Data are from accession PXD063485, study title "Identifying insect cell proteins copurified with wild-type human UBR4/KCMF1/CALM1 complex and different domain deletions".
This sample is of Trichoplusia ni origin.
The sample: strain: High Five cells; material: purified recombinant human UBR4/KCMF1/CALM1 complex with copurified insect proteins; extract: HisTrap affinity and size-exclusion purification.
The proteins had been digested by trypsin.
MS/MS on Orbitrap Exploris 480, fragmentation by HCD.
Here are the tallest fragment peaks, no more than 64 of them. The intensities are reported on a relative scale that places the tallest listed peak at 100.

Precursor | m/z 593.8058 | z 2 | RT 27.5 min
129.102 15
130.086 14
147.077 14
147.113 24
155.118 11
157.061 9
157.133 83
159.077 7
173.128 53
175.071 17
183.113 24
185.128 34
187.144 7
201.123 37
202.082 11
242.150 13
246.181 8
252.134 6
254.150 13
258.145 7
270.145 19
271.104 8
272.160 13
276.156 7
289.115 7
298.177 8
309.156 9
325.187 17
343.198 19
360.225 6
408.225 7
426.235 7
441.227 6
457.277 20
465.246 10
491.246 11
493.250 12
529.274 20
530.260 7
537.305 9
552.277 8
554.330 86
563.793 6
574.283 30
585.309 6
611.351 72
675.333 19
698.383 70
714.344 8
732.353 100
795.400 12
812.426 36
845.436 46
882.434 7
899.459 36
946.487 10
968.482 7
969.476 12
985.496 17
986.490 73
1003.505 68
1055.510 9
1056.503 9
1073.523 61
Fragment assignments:
ion	m/z
y1-H2O	129.10
y1-NH3	130.09
int(SS-CO)	147.08
y1	147.11
int(SS-H2O)	157.06
a2	173.13
int(SS)	175.07
b2-H2O	183.11
b2	201.12
int(SN)	202.08
y2	246.18
int(GPP)	252.13
b3-H2O	270.15
int(SSN-H2O)	271.10
int(SSN)	289.12
int(PPN)	309.16
y3-NH3	343.20
y3	360.23
int(PPNV)	408.23
y9-H2O++	441.23
y4	457.28
y5-NH3	537.31
y5	554.33
y6	611.35
y7	698.38
y8-NH3	795.40
y8	812.43
y9-NH3	882.43
y9	899.46
y10-H2O	968.48
y10	986.49
y11-H2O	1055.51
y11-NH3	1056.50
y11	1073.52
Possible identities:
1) LSSSNSGPPNVK [very high]
PTMs: none
Molecular formula: C49H83N15O19
Calculated mass: 1185.5990 Da
Share of listed intensity explained: 57%
From protein: ubiquitinyl hydrolase 1 (LOC113498786, A0A7E5W283)
Residues: 1331-1342
Species: Trichoplusia ni
Measured neutral mass: 1185.597 Da